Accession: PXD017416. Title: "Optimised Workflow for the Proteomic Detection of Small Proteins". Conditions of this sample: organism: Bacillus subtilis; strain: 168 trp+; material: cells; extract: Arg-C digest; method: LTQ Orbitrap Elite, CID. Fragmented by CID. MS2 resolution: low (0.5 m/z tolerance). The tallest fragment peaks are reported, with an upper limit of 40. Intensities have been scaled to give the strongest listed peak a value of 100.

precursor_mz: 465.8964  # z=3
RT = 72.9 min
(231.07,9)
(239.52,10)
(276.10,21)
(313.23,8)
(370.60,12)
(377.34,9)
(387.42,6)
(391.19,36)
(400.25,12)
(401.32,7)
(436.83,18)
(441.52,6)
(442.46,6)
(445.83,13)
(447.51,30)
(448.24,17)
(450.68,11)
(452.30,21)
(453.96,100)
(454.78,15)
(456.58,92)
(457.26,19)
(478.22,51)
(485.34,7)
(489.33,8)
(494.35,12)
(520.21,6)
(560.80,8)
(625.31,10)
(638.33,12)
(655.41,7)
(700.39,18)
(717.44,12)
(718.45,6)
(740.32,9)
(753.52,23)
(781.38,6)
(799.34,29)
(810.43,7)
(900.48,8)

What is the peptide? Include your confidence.
EKVLGEDFSDTR - secure

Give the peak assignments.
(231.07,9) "n/a"
(239.52,10) "y4++"
(276.10,21) "y2"
(313.23,8) "y5++"
(370.60,12) "y6++"
(377.34,9) "b7-H2O++"
(387.42,6) "n/a"
(391.19,36) "y3"
(400.25,12) "n/a"
(401.32,7) "n/a"
(436.83,18) "n/a"
(441.52,6) "n/a"
(442.46,6) "n/a"
(445.83,13) "n/a"
(447.51,30) "n/a"
(448.24,17) "n/a"
(450.68,11) "b8-H2O++"
(452.30,21) "b4-H2O"
(453.96,100) "n/a"
(454.78,15) "n/a"
(456.58,92) "n/a"
(457.26,19) "n/a"
(478.22,51) "y4"
(485.34,7) "n/a"
(489.33,8) "n/a"
(494.35,12) "b9-H2O++"
(520.21,6) "y9++"
(560.80,8) "n/a"
(625.31,10) "y5"
(638.33,12) "b6-H2O"
(655.41,7) "n/a"
(700.39,18) "n/a"
(717.44,12) "n/a"
(718.45,6) "n/a"
(740.32,9) "y6"
(753.52,23) "n/a"
(781.38,6) "n/a"
(799.34,29) "n/a"
(810.43,7) "n/a"
(900.48,8) "b8-H2O"

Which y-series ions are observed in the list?
y2, y3, y4, y5, y6 and y9.